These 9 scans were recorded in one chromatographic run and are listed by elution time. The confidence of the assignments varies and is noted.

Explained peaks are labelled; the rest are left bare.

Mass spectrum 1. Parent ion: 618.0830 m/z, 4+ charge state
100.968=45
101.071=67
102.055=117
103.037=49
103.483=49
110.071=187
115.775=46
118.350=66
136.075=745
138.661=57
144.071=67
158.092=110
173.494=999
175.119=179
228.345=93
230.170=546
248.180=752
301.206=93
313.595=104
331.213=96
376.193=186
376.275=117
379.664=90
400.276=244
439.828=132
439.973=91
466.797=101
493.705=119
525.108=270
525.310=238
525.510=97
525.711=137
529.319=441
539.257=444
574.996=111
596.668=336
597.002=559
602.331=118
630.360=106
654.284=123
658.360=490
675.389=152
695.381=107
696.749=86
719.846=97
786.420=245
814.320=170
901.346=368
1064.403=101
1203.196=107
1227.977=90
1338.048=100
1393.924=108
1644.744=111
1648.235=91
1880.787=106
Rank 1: unknown

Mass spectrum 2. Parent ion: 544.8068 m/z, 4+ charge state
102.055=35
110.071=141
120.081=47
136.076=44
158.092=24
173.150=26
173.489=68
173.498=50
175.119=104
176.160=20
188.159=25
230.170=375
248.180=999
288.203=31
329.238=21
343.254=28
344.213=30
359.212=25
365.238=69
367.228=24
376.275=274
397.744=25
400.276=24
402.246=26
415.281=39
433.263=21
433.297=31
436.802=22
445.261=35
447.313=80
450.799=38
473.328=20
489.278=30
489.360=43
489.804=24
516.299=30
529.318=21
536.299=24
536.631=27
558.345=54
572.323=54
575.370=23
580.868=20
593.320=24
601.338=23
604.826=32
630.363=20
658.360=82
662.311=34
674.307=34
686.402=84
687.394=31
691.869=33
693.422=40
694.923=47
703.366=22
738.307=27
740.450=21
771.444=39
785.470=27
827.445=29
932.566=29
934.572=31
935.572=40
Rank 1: unknown

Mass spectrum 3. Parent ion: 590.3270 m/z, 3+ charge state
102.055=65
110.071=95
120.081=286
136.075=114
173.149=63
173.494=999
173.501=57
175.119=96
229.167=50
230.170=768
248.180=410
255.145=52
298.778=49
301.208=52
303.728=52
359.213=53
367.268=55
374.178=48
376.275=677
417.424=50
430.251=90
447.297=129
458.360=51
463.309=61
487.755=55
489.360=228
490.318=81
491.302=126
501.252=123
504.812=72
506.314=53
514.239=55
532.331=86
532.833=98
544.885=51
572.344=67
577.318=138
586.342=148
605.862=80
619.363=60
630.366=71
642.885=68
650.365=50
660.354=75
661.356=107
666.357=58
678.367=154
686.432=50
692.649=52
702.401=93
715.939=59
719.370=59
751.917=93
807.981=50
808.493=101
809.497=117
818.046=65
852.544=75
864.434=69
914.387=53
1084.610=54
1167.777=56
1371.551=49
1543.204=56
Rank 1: unassigned

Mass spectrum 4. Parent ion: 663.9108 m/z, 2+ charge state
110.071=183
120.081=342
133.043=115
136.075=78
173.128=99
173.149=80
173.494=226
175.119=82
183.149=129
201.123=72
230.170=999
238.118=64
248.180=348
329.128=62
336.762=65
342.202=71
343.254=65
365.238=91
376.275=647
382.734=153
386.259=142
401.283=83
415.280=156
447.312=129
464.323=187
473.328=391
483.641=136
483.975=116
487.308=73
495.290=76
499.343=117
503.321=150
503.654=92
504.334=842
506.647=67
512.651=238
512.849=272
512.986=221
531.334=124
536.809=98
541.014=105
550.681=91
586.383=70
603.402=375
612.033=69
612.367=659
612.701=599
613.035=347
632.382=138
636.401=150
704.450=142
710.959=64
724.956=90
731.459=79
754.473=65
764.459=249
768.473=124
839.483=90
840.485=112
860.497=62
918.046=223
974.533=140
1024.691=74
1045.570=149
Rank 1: none found

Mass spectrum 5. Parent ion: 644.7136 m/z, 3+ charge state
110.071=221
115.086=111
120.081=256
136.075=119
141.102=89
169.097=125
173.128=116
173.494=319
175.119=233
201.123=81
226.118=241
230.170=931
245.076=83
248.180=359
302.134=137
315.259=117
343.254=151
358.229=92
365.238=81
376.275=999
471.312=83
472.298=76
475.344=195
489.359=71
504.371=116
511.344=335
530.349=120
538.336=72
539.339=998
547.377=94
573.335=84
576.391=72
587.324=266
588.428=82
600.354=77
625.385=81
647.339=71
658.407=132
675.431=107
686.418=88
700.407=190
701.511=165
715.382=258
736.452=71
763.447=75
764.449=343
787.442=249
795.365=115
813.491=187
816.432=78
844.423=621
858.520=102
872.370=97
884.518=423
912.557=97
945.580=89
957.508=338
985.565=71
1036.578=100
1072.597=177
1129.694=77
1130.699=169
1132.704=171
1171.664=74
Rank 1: unknown
Seems to contain ions of: [+229.1629]-LEDLIVK[+229.1629] (2+, m/z 644.42): 376.275 = y1+ | 472.298 = b2+ | 475.344 = y2+ | 587.324 = b3+ | 588.428 = y3+ | 700.407 = b4+ | 701.511 = y4+ | 813.491 = b5+ | 912.557 = b6+ | 945.580 = y6+

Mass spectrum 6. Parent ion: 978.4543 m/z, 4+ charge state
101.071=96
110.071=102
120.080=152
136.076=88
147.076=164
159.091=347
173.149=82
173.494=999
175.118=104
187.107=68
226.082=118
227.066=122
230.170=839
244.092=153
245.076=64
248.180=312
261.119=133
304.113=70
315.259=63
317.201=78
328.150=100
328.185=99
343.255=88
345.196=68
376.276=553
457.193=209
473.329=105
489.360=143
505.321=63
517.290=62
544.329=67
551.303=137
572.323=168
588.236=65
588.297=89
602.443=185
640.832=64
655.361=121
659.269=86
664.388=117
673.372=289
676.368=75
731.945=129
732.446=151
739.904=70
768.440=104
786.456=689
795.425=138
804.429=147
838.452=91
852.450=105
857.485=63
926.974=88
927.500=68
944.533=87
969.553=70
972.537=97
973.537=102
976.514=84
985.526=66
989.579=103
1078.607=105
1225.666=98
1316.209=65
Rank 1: unidentified

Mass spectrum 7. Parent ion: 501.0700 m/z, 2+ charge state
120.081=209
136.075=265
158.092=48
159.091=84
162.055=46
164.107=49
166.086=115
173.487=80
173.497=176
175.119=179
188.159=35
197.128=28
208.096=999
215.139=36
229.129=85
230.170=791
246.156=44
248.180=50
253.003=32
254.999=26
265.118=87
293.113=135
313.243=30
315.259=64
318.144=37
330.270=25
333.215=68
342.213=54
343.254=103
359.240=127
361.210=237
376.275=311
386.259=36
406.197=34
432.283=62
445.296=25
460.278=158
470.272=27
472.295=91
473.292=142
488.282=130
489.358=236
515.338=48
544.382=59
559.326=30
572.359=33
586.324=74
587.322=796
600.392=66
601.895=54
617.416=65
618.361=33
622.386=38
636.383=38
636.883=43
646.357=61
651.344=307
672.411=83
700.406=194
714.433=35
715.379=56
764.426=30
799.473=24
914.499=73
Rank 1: no peptide assigned

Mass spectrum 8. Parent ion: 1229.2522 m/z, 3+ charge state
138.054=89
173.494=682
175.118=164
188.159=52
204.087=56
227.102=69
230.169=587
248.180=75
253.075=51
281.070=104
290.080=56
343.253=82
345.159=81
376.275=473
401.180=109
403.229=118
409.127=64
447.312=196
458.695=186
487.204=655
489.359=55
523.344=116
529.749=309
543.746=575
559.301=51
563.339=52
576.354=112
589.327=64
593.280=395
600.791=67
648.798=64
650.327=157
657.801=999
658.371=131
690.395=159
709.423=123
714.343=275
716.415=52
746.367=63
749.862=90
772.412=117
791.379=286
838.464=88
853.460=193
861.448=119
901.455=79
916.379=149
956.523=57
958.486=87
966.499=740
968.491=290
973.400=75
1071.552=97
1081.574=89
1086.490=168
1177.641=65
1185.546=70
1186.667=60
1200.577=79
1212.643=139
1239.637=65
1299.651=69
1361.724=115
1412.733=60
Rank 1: not identified
Seems to contain ions of: [+229.1629]-SQNVNEGQNVLFSC[+57.0215]EISGEPSPEIEWFK[+229.1629] (3+, m/z 1228.27): 376.275 = y1+ | 523.344 = y2+ | 559.301 = b3+ | 658.371 = b4+ | 709.423 = y3+ | 772.412 = b5+ | 838.464 = y4+ | 901.455 = b6+ | 1177.641 = y7+ | 1200.577 = b9+ | 1299.651 = b10+ | 1361.724 = y9+ | 1412.733 = b11+

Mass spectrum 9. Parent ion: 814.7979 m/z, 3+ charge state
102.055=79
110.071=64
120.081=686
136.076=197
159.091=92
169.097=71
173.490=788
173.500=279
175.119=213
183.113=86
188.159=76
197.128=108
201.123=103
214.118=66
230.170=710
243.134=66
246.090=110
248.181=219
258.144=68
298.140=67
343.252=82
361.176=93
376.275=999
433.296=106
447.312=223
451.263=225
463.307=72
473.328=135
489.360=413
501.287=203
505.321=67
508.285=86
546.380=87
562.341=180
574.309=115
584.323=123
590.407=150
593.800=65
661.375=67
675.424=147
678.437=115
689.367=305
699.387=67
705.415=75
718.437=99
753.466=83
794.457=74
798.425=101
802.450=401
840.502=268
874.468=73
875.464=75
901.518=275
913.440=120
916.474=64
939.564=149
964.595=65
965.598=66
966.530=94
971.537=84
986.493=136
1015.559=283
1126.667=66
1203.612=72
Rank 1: unknown
Seems to contain ions of: [+229.1629]-VASSDLVNMGISVVSYTLK[+229.1629] (3+, m/z 814.46): 376.275 = y1+ | 489.360 = y2+ | 590.407 = y3+ | 689.367 = b5+ | 753.466 = y4+ | 802.450 = b6+ | 840.502 = y5+ | 901.518 = b7+ | 1015.559 = b8+

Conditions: Sample: Sus scrofa domesticus. Conditions of this sample: strain: Large White; material: myocardial tissue. Proteolytic enzyme: trypsin. Data were collected with HCD fragmentation on Orbitrap Fusion.